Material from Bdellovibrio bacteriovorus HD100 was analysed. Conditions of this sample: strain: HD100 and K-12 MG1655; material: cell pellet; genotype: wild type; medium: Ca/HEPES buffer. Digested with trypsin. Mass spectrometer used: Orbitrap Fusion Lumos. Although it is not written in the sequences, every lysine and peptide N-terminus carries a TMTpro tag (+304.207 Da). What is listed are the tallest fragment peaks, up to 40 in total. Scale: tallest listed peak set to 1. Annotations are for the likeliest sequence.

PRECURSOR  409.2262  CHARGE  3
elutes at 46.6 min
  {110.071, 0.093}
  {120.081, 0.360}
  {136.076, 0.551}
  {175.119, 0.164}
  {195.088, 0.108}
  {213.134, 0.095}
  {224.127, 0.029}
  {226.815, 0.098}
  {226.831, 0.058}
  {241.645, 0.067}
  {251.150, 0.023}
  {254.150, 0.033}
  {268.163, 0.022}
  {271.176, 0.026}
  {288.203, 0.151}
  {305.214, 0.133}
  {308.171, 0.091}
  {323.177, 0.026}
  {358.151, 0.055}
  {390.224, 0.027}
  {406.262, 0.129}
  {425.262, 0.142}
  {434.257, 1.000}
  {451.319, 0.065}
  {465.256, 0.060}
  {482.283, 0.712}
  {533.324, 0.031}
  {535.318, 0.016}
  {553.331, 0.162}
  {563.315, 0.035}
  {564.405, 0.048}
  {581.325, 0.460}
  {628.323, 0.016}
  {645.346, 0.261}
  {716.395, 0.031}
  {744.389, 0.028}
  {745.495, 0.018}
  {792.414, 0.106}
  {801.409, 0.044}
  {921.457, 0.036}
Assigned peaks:
* 175.119 = y1 +R
* 288.203 = y2 +L
* 425.262 = y3 +H
* 213.134 = y3²⁺
* 482.283 = y4 +G
* 241.645 = y4²⁺
* 645.346 = y5 +Y
* 323.177 = y5²⁺
* 792.414 = y6 +F
* 434.257 = b1 +E
* 581.325 = b2 +F
* 744.389 = b3 +Y
* 801.409 = b4 +G
* 271.176 = y2-NH3
* 465.256 = y4-NH3
* 628.323 = y5-NH3
* 563.315 = b2-H2O
* 406.262 = a1
* 553.331 = a2
* 716.395 = a3
* 195.088 = int. GH
* 251.150 = int. HL
* 308.171 = int. GHL
* 358.151 = int. YGH
* 110.071 = imm(H)
* 120.081 = imm(F)
* 136.076 = imm(Y)
* 305.214 = tag ion
Candidates, best first:
1) EFYGHLR (confidence 0.99)
Modified residues: only the fixed ones | Precursor mass error: -0.7 ppm | Bond coverage: 6 of 6 | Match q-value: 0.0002 | Species: Bdellovibrio bacteriovorus | Order not fixed by the main ion series: none